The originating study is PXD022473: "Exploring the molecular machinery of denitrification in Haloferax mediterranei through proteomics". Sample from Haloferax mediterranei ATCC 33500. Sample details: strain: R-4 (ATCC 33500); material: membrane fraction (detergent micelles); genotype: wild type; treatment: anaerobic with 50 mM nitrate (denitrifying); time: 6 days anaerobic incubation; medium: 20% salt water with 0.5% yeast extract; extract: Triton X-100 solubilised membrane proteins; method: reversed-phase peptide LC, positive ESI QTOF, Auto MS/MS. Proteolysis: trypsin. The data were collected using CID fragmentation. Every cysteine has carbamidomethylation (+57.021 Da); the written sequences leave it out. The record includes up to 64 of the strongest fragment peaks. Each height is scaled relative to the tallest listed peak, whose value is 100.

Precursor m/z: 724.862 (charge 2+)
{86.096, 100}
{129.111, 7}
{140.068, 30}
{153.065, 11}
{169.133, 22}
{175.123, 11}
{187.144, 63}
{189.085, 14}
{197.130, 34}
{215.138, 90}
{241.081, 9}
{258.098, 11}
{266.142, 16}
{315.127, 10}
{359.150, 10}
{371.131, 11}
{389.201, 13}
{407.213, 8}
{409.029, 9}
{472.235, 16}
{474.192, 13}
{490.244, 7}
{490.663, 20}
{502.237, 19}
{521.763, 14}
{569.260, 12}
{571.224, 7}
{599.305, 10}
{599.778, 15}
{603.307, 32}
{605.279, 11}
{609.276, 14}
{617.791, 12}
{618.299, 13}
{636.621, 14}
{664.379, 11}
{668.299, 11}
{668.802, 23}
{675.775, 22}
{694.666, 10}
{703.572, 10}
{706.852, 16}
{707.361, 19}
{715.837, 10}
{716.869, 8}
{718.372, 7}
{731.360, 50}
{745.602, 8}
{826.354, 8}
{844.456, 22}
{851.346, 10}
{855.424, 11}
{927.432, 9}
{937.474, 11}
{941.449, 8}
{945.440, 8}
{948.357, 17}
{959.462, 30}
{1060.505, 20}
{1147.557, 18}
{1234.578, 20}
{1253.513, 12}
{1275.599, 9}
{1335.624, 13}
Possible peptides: {"ITSSTDLQEALDR": "99%"}
Elemental formula: C59H101N17O25
Matched intensity: 55%
Bonds covered: 8 of 12
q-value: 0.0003
Protein's organism: Haloferax mediterranei
Identified fragments:
{86.096, 100} (imm L/I)
{129.111, 7} (?)
{140.068, 30} (?)
{153.065, 11} (?)
{169.133, 22} (?)
{175.123, 11} (?)
{187.144, 63} (a2+)
{189.085, 14} (TS internal)
{197.130, 34} (b2-H2O+)
{215.138, 90} (b2+)
{241.081, 9} (?)
{258.098, 11} (?)
{266.142, 16} (?)
{315.127, 10} (?)
{359.150, 10} (?)
{371.131, 11} (?)
{389.201, 13} (b4+)
{407.213, 8} (?)
{409.029, 9} (?)
{472.235, 16} (b5-H2O+)
{474.192, 13} (?)
{490.244, 7} (b5+)
{490.663, 20} (?)
{502.237, 19} (?)
{521.763, 14} (y9-H2O++)
{569.260, 12} (?)
{571.224, 7} (?)
{599.305, 10} (?)
{599.778, 15} (?)
{603.307, 32} (y5+)
{605.279, 11} (b6+)
{609.276, 14} (y11-NH3++)
{617.791, 12} (y11++)
{618.299, 13} (y11++ isotope)
{636.621, 14} (?)
{664.379, 11} (?)
{668.299, 11} (?)
{668.802, 23} (?)
{675.775, 22} (?)
{694.666, 10} (?)
{703.572, 10} (?)
{706.852, 16} (?)
{707.361, 19} (?)
{715.837, 10} (?)
{716.869, 8} (?)
{718.372, 7} (b7+)
{731.360, 50} (y6+)
{745.602, 8} (?)
{826.354, 8} (?)
{844.456, 22} (y7+)
{851.346, 10} (?)
{855.424, 11} (?)
{927.432, 9} (?)
{937.474, 11} (?)
{941.449, 8} (y8-H2O+)
{945.440, 8} (?)
{948.357, 17} (?)
{959.462, 30} (y8+)
{1060.505, 20} (y9+)
{1147.557, 18} (y10+)
{1234.578, 20} (y11+)
{1253.513, 12} (?)
{1275.599, 9} (?)
{1335.624, 13} (y12+)